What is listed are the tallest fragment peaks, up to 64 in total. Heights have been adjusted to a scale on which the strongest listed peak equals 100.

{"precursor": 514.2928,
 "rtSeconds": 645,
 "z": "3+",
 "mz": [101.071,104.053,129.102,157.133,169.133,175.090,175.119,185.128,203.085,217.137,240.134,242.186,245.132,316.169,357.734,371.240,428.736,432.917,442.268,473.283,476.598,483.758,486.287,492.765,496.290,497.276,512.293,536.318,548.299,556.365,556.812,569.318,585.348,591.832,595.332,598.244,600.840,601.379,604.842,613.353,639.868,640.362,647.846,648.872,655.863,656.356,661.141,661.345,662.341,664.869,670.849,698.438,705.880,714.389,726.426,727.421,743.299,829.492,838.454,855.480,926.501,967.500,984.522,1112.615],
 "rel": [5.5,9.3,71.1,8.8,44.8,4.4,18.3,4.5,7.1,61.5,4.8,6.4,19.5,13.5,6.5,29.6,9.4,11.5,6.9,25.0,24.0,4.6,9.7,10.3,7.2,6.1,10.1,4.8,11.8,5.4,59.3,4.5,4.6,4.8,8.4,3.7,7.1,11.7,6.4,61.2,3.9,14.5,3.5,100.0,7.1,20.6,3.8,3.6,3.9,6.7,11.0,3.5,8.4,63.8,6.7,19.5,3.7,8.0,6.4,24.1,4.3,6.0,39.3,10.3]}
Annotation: [(175.119, "y1 +R"), (371.240, "y3 +PV"), (727.421, "y7"), (855.480, "y8 +Q"), (984.522, "y9 +E"), (492.765, "y9^2"), (1112.615, "y10 +K"), (556.812, "y10^2"), (613.353, "y11^2 +L"), (648.872, "y12^2 +A"), (432.917, "y12^3"), (714.389, "y13^2 +M"), (476.598, "y13^3"), (245.132, "b2 +IM"), (316.169, "b3 +A"), (838.454, "y8-NH3"), (483.758, "y9-H2O^2"), (548.299, "y10-NH3^2"), (604.842, "y11-NH3^2"), (639.868, "y12-H2O^2"), (640.362, "y12-NH3^2"), (705.880, "y13-NH3^2"), (967.500, "b9-H2O"), (217.137, "a2"), (157.133, "internal-AL-CO"), (175.090, "internal-MA-CO"), (185.128, "internal-AL"), (203.085, "internal-MA"), (242.186, "internal-LK"), (442.268, "internal-ALKE"), (101.071, "imm Q"), (104.053, "imm M")]
Interpretation: IMALKEQNGGKPVR
How sure: very strong
Close rivals: none
Theoretical neutral mass: 1539.8555 Da; Intensity explained: 67%; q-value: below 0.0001; Taxon: Akkermansia muciniphila; Neutral mass: 1539.857 Da; Stretches of unproven order: N8-K11, P12-V13
Probable co-eluting peptide: VRQGATLQENKDIKGQIR [z=4] - y4 473.283, b5 512.293, y5 601.379, b7 726.426, y7 829.492

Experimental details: This sample is of Akkermansia muciniphila ATCC BAA-835 origin. The study examines how the gut bacterium Akkermansia muciniphila MucT adapts at the proteome level to dietary proanthocyanidins, with attention to iron acquisition and xenosiderophore uptake. Cultures were grown in basal medium with cranberry PACs, grape skin PACs, urolithin A or a vehicle control, in triplicate, and harvested after 12 and 21 hours. The sample: strain: MucT (ATCC BAA-835); material: cells; medium: basal medium; treatment: vehicle control; time: 21 h. Enzyme used for proteolysis: trypsin. The peptide ions were fragmented by HCD; the mass spectrometer was Orbitrap Exploris 480.